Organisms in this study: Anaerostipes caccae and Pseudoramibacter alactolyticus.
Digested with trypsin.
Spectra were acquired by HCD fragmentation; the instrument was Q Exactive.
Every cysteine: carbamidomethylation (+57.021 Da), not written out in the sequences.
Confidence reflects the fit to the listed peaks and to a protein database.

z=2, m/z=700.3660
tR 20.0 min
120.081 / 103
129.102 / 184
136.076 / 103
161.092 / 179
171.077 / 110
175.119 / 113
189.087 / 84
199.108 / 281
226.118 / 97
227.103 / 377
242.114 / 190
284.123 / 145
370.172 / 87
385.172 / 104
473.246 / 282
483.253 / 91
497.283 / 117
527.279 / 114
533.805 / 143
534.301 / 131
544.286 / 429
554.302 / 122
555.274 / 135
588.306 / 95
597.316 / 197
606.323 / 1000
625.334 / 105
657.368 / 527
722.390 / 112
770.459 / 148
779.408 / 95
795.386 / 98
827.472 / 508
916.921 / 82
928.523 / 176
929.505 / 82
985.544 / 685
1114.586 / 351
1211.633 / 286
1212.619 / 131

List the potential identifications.
1) TSPEGTGIIAGGPSR 0.99

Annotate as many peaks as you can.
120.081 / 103 none
129.102 / 184 none
136.076 / 103 none
161.092 / 179 a2
171.077 / 110 b2-H2O
175.119 / 113 y1
189.087 / 84 b2
199.108 / 281 internal PE-CO
226.118 / 97 none
227.103 / 377 internal PE
242.114 / 190 internal GPS
284.123 / 145 internal PEG
370.172 / 87 none
385.172 / 104 internal PEGT
473.246 / 282 y5
483.253 / 91 none
497.283 / 117 none
527.279 / 114 none
533.805 / 143 none
534.301 / 131 none
544.286 / 429 y6
554.302 / 122 none
555.274 / 135 internal PEGTGI
588.306 / 95 none
597.316 / 197 y13-H2O++
606.323 / 1000 y13++
625.334 / 105 none
657.368 / 527 y7
722.390 / 112 none
770.459 / 148 y8
779.408 / 95 none
795.386 / 98 none
827.472 / 508 y9
916.921 / 82 none
928.523 / 176 y10
929.505 / 82 none
985.544 / 685 y11
1114.586 / 351 y12
1211.633 / 286 y13
1212.619 / 131 none

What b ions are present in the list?
b2.

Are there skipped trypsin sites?
None present.